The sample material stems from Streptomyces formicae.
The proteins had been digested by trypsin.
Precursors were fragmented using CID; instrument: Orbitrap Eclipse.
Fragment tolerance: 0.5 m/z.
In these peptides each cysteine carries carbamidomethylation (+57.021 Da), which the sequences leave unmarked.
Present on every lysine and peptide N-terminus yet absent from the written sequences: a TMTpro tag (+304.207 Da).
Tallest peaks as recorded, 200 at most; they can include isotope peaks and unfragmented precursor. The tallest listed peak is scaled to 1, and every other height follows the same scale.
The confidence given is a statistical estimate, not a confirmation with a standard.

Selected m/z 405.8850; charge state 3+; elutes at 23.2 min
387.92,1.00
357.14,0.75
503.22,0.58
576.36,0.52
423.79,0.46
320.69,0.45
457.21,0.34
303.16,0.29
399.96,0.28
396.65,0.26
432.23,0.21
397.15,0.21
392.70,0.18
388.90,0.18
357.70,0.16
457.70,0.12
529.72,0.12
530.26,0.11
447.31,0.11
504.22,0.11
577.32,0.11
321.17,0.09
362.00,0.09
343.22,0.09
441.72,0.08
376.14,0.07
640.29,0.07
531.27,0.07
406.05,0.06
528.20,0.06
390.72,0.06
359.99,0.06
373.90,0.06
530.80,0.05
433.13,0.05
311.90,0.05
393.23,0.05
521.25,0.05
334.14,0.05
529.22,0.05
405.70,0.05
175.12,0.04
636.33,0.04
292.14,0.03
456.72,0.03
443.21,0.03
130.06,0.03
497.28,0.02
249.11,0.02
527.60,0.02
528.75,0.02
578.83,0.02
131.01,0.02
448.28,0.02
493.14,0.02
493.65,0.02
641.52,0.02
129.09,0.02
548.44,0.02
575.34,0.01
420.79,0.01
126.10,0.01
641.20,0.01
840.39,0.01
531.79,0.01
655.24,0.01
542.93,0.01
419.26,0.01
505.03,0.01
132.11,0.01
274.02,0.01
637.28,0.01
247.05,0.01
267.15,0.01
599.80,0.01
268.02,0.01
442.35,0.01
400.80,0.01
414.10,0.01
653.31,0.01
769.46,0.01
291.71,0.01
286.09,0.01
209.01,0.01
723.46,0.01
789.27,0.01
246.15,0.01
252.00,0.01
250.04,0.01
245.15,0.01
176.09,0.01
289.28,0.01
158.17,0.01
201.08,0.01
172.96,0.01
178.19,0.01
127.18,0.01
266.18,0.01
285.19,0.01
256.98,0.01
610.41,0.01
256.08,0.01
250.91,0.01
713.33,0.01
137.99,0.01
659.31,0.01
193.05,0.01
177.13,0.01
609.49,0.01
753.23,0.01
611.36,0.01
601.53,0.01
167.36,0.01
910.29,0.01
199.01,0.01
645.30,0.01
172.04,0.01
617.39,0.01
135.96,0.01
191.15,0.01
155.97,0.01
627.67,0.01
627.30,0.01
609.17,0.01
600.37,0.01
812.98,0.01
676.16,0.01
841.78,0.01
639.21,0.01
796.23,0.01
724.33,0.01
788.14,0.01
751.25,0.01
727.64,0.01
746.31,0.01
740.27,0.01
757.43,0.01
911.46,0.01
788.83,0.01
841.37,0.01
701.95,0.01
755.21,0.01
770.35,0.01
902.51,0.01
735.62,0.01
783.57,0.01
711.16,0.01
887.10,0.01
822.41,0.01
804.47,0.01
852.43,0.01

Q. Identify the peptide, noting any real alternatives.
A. AAEHAEQR
Probability correct: 0.99

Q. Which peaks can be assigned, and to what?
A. y1 (175.12), y2 (303.16), y5^2 (320.69), b4^2 (357.14), b5^2 (392.70), parent-H2O^3 (399.96), y3 (432.23), y3 13C (433.13), b2 (447.31), b2 13C (448.28), b6^2 (457.21), y4 (503.22), y4 13C (504.22), b7^2 (521.25), b3 (576.36), b3 13C (577.32), y5 (640.29), y5 13C (641.20)

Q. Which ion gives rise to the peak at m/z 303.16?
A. The ion y2 gives the peak at m/z 303.16; it corresponds to the last 2 residues (QR), charge 1+.

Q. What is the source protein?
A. Ribosomal silencing factor RsfS (rsfS, A0A291Q8A2), residues 128 to 135.

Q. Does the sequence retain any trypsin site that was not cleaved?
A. Count: 0.

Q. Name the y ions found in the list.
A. y1, y2, y3, y4 and y5.